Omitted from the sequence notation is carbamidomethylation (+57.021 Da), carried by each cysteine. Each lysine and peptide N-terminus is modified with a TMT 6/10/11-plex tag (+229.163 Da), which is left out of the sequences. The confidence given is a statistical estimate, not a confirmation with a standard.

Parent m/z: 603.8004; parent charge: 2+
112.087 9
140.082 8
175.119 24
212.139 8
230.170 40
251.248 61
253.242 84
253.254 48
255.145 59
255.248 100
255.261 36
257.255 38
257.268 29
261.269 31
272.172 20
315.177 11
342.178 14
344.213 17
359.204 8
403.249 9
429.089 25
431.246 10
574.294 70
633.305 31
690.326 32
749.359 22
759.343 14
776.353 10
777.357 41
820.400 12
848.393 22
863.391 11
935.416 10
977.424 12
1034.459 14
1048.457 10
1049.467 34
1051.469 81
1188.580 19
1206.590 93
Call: NSSDGSASPR, probability 99%
Formula: C44[13C]4H80N15[15N]O20 | Calculated monoisotopic mass: 1205.5839 Da | Matched intensity: 46% | Backbone bonds with an ion: 8 of 9 | Source protein: Protein LYRIC-like (A0A3Q2EIF1) | Protein positions: 201-210 | Taxon: Cyprinodon variegatus | Measured neutral mass: 1205.586 Da | Stretches of unproven order: S3-D4
Fragment ions: 112.087: immonium R-NH3; 175.119: y1; 230.170: whole tag; 255.145: y2-NH3; 272.172: y2; 342.178: y3-NH3; 344.213: b1; 359.204: y3; 403.249: a2; 431.246: b2; 574.294: y6; 633.305: b4; 690.326: b5; 749.359: a6; 759.343: b6-H2O; 776.353: y8; 777.357: b6; 820.400: a7; 848.393: b7; 863.391: y9; 1206.590: prec

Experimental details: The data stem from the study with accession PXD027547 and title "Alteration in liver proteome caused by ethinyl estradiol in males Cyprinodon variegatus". The sample material stems from Cyprinodon variegatus. Peptides were produced with trypsin as the protease. Mass spectrometer: LTQ Orbitrap Elite.